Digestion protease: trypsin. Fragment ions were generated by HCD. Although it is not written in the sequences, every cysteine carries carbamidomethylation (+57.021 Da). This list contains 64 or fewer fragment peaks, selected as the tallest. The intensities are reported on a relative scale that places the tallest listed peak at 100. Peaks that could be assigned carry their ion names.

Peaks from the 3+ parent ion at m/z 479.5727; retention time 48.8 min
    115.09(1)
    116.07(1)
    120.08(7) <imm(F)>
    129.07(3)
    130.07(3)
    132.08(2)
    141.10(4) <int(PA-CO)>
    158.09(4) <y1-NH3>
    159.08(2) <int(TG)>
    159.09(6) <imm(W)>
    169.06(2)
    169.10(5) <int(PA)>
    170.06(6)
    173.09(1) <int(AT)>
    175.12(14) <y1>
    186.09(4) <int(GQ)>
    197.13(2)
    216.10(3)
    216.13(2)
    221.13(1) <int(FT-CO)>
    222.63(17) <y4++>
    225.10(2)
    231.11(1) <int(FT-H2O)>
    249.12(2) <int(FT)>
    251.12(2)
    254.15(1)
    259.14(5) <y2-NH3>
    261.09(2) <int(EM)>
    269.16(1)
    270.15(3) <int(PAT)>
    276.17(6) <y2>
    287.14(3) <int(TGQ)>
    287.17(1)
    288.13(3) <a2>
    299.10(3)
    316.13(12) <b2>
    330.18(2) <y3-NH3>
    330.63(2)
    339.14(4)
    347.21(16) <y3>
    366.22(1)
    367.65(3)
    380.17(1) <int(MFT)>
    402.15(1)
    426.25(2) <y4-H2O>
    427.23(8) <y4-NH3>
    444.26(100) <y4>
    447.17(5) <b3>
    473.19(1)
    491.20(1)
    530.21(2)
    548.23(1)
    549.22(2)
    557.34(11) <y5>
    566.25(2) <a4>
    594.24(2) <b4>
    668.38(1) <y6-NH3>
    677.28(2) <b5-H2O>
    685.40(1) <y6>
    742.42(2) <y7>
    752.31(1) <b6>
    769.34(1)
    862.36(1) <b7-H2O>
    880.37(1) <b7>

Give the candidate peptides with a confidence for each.
WEMFTGQLPATR
Confidence in the match: high, 99%
Alternatives: none in contention